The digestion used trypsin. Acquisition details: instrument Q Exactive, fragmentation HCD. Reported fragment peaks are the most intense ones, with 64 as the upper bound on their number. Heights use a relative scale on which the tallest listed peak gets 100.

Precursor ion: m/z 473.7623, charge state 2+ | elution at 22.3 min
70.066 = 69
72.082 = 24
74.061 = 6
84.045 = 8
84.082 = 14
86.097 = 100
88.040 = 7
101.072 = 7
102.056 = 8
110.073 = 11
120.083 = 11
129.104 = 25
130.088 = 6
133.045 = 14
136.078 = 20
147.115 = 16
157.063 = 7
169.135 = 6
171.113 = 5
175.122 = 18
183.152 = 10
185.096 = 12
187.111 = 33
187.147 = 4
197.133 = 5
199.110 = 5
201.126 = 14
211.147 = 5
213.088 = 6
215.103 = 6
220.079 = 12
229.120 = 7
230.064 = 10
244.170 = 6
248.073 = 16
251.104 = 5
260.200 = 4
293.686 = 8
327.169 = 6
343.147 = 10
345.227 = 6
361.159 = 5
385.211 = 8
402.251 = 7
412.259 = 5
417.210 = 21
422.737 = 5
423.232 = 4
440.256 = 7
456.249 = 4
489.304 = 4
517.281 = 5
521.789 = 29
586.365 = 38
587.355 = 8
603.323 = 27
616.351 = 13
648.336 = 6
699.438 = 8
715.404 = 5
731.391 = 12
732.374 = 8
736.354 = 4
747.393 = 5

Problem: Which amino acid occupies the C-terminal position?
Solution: The residue is lysine (K).

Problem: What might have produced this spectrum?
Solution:
1. C(cam)SLPGTALK (confidence 0.98)

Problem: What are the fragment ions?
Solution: 86.10 -> Imm-L/I, 70.07 -> Imm-P, 586.37 -> y6, 129.10 -> y1-H2O, 147.12 -> y1, 248.07 -> b2, 133.05 -> a1, 84.08 -> Imm-K-NH3, 220.08 -> a2, 230.06 -> b2-H2O, 343.15 -> b3-H2O, 293.69 -> y6^2+, 440.26 -> int. PGTAL, 327.17 -> int. PGTA, 130.09 -> y1-NH3, 74.06 -> Imm-T, 361.16 -> b3, 260.20 -> y2, 489.30 -> y5

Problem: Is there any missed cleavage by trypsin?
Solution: Missed sites: 0.

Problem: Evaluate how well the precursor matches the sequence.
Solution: Taking 473.7550 as the calculated m/z, the error equals +15.5 ppm.

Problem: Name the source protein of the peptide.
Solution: Integrin alpha-V (ITGAV, P06756), residues 491 to 499.